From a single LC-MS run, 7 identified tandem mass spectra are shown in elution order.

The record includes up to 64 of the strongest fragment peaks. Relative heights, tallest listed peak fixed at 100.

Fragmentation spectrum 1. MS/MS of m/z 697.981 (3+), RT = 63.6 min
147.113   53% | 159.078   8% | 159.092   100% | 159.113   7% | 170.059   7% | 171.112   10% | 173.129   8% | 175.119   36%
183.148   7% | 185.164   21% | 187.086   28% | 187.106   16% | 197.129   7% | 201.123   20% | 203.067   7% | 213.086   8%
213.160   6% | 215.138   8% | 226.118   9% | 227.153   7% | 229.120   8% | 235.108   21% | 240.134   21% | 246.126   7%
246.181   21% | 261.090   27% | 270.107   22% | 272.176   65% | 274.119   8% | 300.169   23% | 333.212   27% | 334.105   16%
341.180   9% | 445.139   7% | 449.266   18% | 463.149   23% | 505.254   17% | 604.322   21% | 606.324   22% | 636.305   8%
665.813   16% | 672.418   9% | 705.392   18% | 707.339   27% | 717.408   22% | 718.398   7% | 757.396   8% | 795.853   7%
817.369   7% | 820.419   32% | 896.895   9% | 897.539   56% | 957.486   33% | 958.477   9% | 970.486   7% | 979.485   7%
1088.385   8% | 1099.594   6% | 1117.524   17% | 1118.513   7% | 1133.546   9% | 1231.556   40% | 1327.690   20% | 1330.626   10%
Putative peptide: IWSDMEVNC(cam)HDVSWSVK, high, 99%
Molecular formula: C91H134N24O29S2 | Intensity explained: 54% | Protein: Ig-like domain-containing protein (DPMN_093215, A0A9D4R1N1) | Taxon: Dreissena polymorpha | Neutral mass: 2090.921 Da | Order taken from the database: I1-W2, S3-D4, M5-E6, S13-W14
Peak identities:
147.113   53% = y1 | 159.078   8% = ? | 159.092   100% = immonium W | 159.113   7% = internal VS-CO | 170.059   7% = ? | 171.112   10% = ? | 173.129   8% = ? | 175.119   36% = ?
183.148   7% = ? | 185.164   21% = ? | 187.086   28% = ? | 187.106   16% = internal VS | 197.129   7% = ? | 201.123   20% = internal EV-CO | 203.067   7% = internal SD | 213.086   8% = ?
213.160   6% = ? | 215.138   8% = ? | 226.118   9% = ? | 227.153   7% = ? | 229.120   8% = internal EV | 235.108   21% = ? | 240.134   21% = ? | 246.126   7% = ?
246.181   21% = y2 | 261.090   27% = internal ME | 270.107   22% = ? | 272.176   65% = a2 | 274.119   8% = internal WS | 300.169   23% = b2 | 333.212   27% = y3 | 334.105   16% = internal SDM
341.180   9% = ? | 445.139   7% = ? | 449.266   18% = ? | 463.149   23% = internal SDME | 505.254   17% = ? | 604.322   21% = ? | 606.324   22% = y5 | 636.305   8% = ?
665.813   16% = y11 2+ | 672.418   9% = ? | 705.392   18% = y6 | 707.339   27% = ? | 717.408   22% = ? | 718.398   7% = ? | 757.396   8% = ? | 795.853   7% = y13 2+
817.369   7% = ? | 820.419   32% = y7 | 896.895   9% = y15 2+ | 897.539   56% = ? | 957.486   33% = y8 | 958.477   9% = ? | 970.486   7% = ? | 979.485   7% = ?
1088.385   8% = ? | 1099.594   6% = ? | 1117.524   17% = y9 | 1118.513   7% = ? | 1133.546   9% = ? | 1231.556   40% = y10 | 1327.690   20% = ? | 1330.626   10% = y11

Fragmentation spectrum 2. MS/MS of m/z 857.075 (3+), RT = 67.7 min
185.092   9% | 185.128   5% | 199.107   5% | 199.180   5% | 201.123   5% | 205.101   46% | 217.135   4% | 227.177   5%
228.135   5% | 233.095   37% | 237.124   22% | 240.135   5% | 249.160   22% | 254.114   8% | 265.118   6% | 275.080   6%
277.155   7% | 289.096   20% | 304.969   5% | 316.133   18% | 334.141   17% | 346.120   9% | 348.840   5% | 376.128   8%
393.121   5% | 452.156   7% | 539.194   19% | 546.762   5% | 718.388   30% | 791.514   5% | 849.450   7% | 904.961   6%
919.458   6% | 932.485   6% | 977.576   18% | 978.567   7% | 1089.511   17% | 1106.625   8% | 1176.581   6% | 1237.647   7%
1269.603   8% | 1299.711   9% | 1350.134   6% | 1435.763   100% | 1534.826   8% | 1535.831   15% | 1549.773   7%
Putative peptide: TMTYSC(cam)QYVPTMEGEYRVIIK, fairly high, 90%
Molecular formula: C113H177N27O35S3 | Intensity explained: 68% | Protein: Uncharacterized protein (DPMN_118122, A0A9D4JN80) | Taxon: Dreissena polymorpha | Neutral mass: 2568.203 Da | Order taken from the database: T1-M2, Y4-Q7, P10-T11, G14-E15, Y16-K21
Peak identities:
185.092   9% = ? | 185.128   5% = ? | 199.107   5% = internal PT | 199.180   5% = internal II-CO | 201.123   5% = ? | 205.101   46% = a2 | 217.135   4% = ? | 227.177   5% = internal II
228.135   5% = ? | 233.095   37% = b2 | 237.124   22% = internal TY-CO | 240.135   5% = ? | 249.160   22% = ? | 254.114   8% = ? | 265.118   6% = internal TY | 275.080   6% = ?
277.155   7% = ? | 289.096   20% = internal C(cam)Q | 304.969   5% = ? | 316.133   18% = b3-H2O | 334.141   17% = b3 | 346.120   9% = ? | 348.840   5% = ? | 376.128   8% = internal SC(cam)Q
393.121   5% = ? | 452.156   7% = internal C(cam)QY | 539.194   19% = internal YSC(cam)Q | 546.762   5% = ? | 718.388   30% = y12 2+ | 791.514   5% = y6 | 849.450   7% = y14 2+ | 904.961   6% = y15-NH3 2+
919.458   6% = ? | 932.485   6% = ? | 977.576   18% = y8 | 978.567   7% = ? | 1089.511   17% = ? | 1106.625   8% = y9 | 1176.581   6% = ? | 1237.647   7% = y10
1269.603   8% = ? | 1299.711   9% = ? | 1350.134   6% = ? | 1435.763   100% = y12 | 1534.826   8% = y13 | 1535.831   15% = ? | 1549.773   7% = ?

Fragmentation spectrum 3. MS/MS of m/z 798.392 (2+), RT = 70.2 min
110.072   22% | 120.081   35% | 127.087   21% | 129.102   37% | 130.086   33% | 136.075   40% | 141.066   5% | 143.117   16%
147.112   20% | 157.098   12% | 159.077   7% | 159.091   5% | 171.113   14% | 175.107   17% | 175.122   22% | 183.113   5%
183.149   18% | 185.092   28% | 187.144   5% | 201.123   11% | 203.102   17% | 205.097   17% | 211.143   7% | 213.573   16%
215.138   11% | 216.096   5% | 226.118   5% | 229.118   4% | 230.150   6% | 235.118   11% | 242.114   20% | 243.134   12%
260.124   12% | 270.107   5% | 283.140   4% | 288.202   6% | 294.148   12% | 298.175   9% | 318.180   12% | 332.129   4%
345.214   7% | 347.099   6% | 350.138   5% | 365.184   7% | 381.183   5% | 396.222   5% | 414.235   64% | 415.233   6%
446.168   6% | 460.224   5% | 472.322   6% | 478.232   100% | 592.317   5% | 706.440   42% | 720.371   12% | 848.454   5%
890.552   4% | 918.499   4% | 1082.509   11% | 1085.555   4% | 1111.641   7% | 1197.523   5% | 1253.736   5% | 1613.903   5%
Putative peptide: FGLEGC(cam)EVLIPSM(ox)K, fairly high, 90%
Molecular formula: C70H114N16O22S2 | Intensity explained: 41% | Protein: oxoglutarate dehydrogenase (succinyl-transferring) (DPMN_024570, A0A9D4LPE3) | Taxon: Dreissena polymorpha | Neutral mass: 1594.769 Da | Order taken from the database: F1-G2, E4-I10
Peak identities:
110.072   22% = ? | 120.081   35% = immonium F | 127.087   21% = ? | 129.102   37% = y1-H2O | 130.086   33% = y1-NH3 | 136.075   40% = ? | 141.066   5% = ? | 143.117   16% = ?
147.112   20% = y1 | 157.098   12% = ? | 159.077   7% = ? | 159.091   5% = ? | 171.113   14% = ? | 175.107   17% = ? | 175.122   22% = ? | 183.113   5% = ?
183.149   18% = ? | 185.092   28% = ? | 187.144   5% = ? | 201.123   11% = ? | 203.102   17% = ? | 205.097   17% = b2 | 211.143   7% = ? | 213.573   16% = ?
215.138   11% = ? | 216.096   5% = ? | 226.118   5% = ? | 229.118   4% = ? | 230.150   6% = y2-CH4SO | 235.118   11% = ? | 242.114   20% = ? | 243.134   12% = ?
260.124   12% = ? | 270.107   5% = ? | 283.140   4% = ? | 288.202   6% = ? | 294.148   12% = y2 | 298.175   9% = internal IPS | 318.180   12% = b3 | 332.129   4% = internal PSM(ox)
345.214   7% = ? | 347.099   6% = internal EGC(cam) | 350.138   5% = ? | 365.184   7% = ? | 381.183   5% = y3 | 396.222   5% = ? | 414.235   64% = y4-CH4SO | 415.233   6% = ?
446.168   6% = internal GC(cam)EV | 460.224   5% = y4-H2O | 472.322   6% = ? | 478.232   100% = y4 | 592.317   5% = ? | 706.440   42% = ? | 720.371   12% = ? | 848.454   5% = ?
890.552   4% = ? | 918.499   4% = ? | 1082.509   11% = ? | 1085.555   4% = ? | 1111.641   7% = ? | 1197.523   5% = ? | 1253.736   5% = ? | 1613.903   5% = ?

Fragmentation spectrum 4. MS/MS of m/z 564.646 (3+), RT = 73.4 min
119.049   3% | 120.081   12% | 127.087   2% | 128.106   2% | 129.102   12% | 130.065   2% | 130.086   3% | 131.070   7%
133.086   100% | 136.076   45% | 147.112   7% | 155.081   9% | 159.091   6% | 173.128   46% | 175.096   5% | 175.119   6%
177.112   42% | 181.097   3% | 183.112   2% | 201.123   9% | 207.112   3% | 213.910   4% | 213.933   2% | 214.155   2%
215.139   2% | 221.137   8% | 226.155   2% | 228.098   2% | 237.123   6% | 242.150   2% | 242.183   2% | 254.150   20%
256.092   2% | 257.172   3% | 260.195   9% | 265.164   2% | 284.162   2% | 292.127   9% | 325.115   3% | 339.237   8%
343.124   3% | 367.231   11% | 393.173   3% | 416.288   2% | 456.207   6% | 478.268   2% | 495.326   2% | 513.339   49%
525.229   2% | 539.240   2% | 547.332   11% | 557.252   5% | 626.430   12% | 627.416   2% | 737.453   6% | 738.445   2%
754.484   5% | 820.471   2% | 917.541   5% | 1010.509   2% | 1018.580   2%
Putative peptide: TVDGTSLTYQIPGVLK, high, 99%
Molecular formula: C76H126N18O25 | Intensity explained: 47% | Protein: VWFA domain-containing protein (DPMN_143807, A0A9D4JKC9) | Taxon: Dreissena polymorpha | Neutral mass: 1690.916 Da | Order taken from the database: T1-V2, D3-L7, G13-V14
Peak identities:
119.049   3% = ? | 120.081   12% = ? | 127.087   2% = ? | 128.106   2% = ? | 129.102   12% = y1-H2O | 130.065   2% = ? | 130.086   3% = y1-NH3 | 131.070   7% = ?
133.086   100% = ? | 136.076   45% = immonium Y | 147.112   7% = y1 | 155.081   9% = ? | 159.091   6% = ? | 173.128   46% = a2 | 175.096   5% = ? | 175.119   6% = ?
177.112   42% = ? | 181.097   3% = ? | 183.112   2% = b2-H2O | 201.123   9% = b2 | 207.112   3% = ? | 213.910   4% = ? | 213.933   2% = ? | 214.155   2% = ?
215.139   2% = ? | 221.137   8% = ? | 226.155   2% = ? | 228.098   2% = ? | 237.123   6% = ? | 242.150   2% = ? | 242.183   2% = ? | 254.150   20% = internal PGV
256.092   2% = ? | 257.172   3% = y5 2+ | 260.195   9% = y2 | 265.164   2% = ? | 284.162   2% = ? | 292.127   9% = ? | 325.115   3% = ? | 339.237   8% = ?
343.124   3% = ? | 367.231   11% = internal IPGV | 393.173   3% = internal TYQ | 416.288   2% = y4 | 456.207   6% = b5-H2O | 478.268   2% = ? | 495.326   2% = ? | 513.339   49% = y5
525.229   2% = ? | 539.240   2% = ? | 547.332   11% = ? | 557.252   5% = ? | 626.430   12% = y6 | 627.416   2% = ? | 737.453   6% = y7-NH3 | 738.445   2% = ?
754.484   5% = y7 | 820.471   2% = ? | 917.541   5% = y8 | 1010.509   2% = ? | 1018.580   2% = y9

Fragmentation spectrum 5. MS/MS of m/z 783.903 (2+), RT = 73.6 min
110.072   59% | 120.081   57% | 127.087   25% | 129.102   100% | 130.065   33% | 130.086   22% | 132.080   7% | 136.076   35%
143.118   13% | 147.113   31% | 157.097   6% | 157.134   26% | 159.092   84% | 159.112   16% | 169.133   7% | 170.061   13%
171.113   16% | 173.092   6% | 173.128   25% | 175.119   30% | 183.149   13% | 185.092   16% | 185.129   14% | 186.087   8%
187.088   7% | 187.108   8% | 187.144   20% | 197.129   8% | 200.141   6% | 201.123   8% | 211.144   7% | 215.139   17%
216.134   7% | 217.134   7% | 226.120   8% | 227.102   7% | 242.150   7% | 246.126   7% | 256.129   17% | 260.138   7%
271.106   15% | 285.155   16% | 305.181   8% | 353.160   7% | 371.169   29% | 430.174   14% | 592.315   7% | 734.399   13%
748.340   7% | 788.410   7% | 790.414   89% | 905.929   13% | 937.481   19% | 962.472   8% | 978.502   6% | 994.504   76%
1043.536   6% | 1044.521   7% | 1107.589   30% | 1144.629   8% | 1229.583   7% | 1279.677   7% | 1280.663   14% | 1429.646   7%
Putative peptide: WTTALGFPTC(cam)ATLK, high, 99%
Molecular formula: C72H111N17O20S | Intensity explained: 47% | Protein: Uncharacterized protein (DPMN_071989, A0A9D4BW61) | Taxon: Dreissena polymorpha | Neutral mass: 1565.791 Da | Order taken from the database: W1-T2, T3-A4, P8-T9, C10-L13
Peak identities:
110.072   59% = ? | 120.081   57% = immonium F | 127.087   25% = ? | 129.102   100% = y1-H2O | 130.065   33% = ? | 130.086   22% = y1-NH3 | 132.080   7% = ? | 136.076   35% = ?
143.118   13% = ? | 147.113   31% = y1 | 157.097   6% = ? | 157.134   26% = ? | 159.092   84% = immonium W | 159.112   16% = ? | 169.133   7% = ? | 170.061   13% = ?
171.113   16% = ? | 173.092   6% = ? | 173.128   25% = ? | 175.119   30% = ? | 183.149   13% = ? | 185.092   16% = ? | 185.129   14% = ? | 186.087   8% = ?
187.088   7% = ? | 187.108   8% = ? | 187.144   20% = ? | 197.129   8% = ? | 200.141   6% = ? | 201.123   8% = ? | 211.144   7% = ? | 215.139   17% = ?
216.134   7% = ? | 217.134   7% = ? | 226.120   8% = ? | 227.102   7% = ? | 242.150   7% = internal ALG | 246.126   7% = ? | 256.129   17% = ? | 260.138   7% = a2
271.106   15% = ? | 285.155   16% = ? | 305.181   8% = ? | 353.160   7% = ? | 371.169   29% = b3-H2O | 430.174   14% = internal PTC(cam)A | 592.315   7% = y5 | 734.399   13% = ?
748.340   7% = ? | 788.410   7% = ? | 790.414   89% = y7 | 905.929   13% = ? | 937.481   19% = y8 | 962.472   8% = ? | 978.502   6% = ? | 994.504   76% = y9
1043.536   6% = ? | 1044.521   7% = ? | 1107.589   30% = y10 | 1144.629   8% = ? | 1229.583   7% = ? | 1279.677   7% = y12 | 1280.663   14% = ? | 1429.646   7% = ?

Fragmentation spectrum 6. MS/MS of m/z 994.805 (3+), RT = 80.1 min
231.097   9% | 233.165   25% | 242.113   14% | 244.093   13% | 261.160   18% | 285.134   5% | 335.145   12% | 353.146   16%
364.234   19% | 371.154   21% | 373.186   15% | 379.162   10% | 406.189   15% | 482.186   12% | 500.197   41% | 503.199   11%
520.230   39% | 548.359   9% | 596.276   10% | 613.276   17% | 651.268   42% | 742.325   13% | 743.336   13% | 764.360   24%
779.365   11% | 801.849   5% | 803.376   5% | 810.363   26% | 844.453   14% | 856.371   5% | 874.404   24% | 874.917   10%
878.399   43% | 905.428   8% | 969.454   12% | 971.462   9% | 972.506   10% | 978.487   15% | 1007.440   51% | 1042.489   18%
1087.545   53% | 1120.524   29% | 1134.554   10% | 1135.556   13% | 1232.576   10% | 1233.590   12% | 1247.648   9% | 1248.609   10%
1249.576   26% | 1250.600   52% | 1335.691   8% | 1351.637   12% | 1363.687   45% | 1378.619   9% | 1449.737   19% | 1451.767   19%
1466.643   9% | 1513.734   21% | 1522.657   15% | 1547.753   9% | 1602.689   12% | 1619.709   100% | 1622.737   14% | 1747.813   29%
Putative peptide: KLLTEMQGADYIPGSEEIENLMNAC(cam)R, high, 99%
Molecular formula: C125H204N34O44S3 | Intensity explained: 62% | Neutral mass: 2981.393 Da | Order taken from the database: K1-Q7, G8-A9, G14-S15, C25-R26
Peak identities:
231.097   9% = internal TE | 233.165   25% = ? | 242.113   14% = internal PGS | 244.093   13% = internal EN | 261.160   18% = ? | 285.134   5% = ? | 335.145   12% = y2 | 353.146   16% = ?
364.234   19% = ? | 371.154   21% = internal PGSE | 373.186   15% = ? | 379.162   10% = ? | 406.189   15% = y3 | 482.186   12% = ? | 500.197   41% = internal PGSEE | 503.199   11% = y4-NH3
520.230   39% = y4 | 548.359   9% = ? | 596.276   10% = ? | 613.276   17% = ? | 651.268   42% = y5 | 742.325   13% = ? | 743.336   13% = ? | 764.360   24% = y6
779.365   11% = ? | 801.849   5% = y14-NH3 2+ | 803.376   5% = ? | 810.363   26% = y14 2+ | 844.453   14% = b7 | 856.371   5% = ? | 874.404   24% = ? | 874.917   10% = ?
878.399   43% = y7 | 905.428   8% = ? | 969.454   12% = ? | 971.462   9% = ? | 972.506   10% = b9 | 978.487   15% = ? | 1007.440   51% = y8 | 1042.489   18% = ?
1087.545   53% = b10 | 1120.524   29% = y9 | 1134.554   10% = ? | 1135.556   13% = ? | 1232.576   10% = b11-H2O | 1233.590   12% = b11-NH3 | 1247.648   9% = ? | 1248.609   10% = ?
1249.576   26% = y10 | 1250.600   52% = b11 | 1335.691   8% = a12 | 1351.637   12% = ? | 1363.687   45% = b12 | 1378.619   9% = y11 | 1449.737   19% = ? | 1451.767   19% = ?
1466.643   9% = ? | 1513.734   21% = ? | 1522.657   15% = y13 | 1547.753   9% = ? | 1602.689   12% = y14-NH3 | 1619.709   100% = y14 | 1622.737   14% = ? | 1747.813   29% = ?

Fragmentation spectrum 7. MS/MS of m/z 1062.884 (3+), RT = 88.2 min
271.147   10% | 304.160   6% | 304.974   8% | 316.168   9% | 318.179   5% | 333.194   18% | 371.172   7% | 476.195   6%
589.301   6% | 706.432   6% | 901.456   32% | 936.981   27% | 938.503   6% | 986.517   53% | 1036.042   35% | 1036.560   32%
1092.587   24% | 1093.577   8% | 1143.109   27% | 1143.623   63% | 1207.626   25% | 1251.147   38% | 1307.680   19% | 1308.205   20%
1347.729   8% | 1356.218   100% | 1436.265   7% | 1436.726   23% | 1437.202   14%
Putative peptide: IAMC(cam)PLSETLVVAGTAGQVVVLQMEREER, fairly high, 90%
Molecular formula: C135H232N38O44S3 | Intensity explained: 64% | Protein: Lethal giant larvae homologue 2 domain-containing protein (DPMN_035225, A0A9D4RMQ0) | Taxon: Dreissena polymorpha | Neutral mass: 3185.630 Da | Order taken from the database: I1-M3, G14-E25, R26-E27, E28-R29
Peak identities:
271.147   10% = ? | 304.160   6% = y2 | 304.974   8% = ? | 316.168   9% = b3 | 318.179   5% = ? | 333.194   18% = ? | 371.172   7% = internal C(cam)PL | 476.195   6% = b4
589.301   6% = y4 | 706.432   6% = ? | 901.456   32% = y16 2+ | 936.981   27% = y17 2+ | 938.503   6% = ? | 986.517   53% = y18 2+ | 1036.042   35% = y19 2+ | 1036.560   32% = ?
1092.587   24% = y20 2+ | 1093.577   8% = ? | 1143.109   27% = y21 2+ | 1143.623   63% = ? | 1207.626   25% = y22 2+ | 1251.147   38% = y23 2+ | 1307.680   19% = y24 2+ | 1308.205   20% = ?
1347.729   8% = ? | 1356.218   100% = y25 2+ | 1436.265   7% = ? | 1436.726   23% = ? | 1437.202   14% = ?

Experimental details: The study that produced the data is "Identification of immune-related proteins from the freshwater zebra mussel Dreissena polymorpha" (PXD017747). In terms of species, the sample is from Dreissena polymorpha. Digestion enzyme: trypsin. Instrument | Q Exactive HF.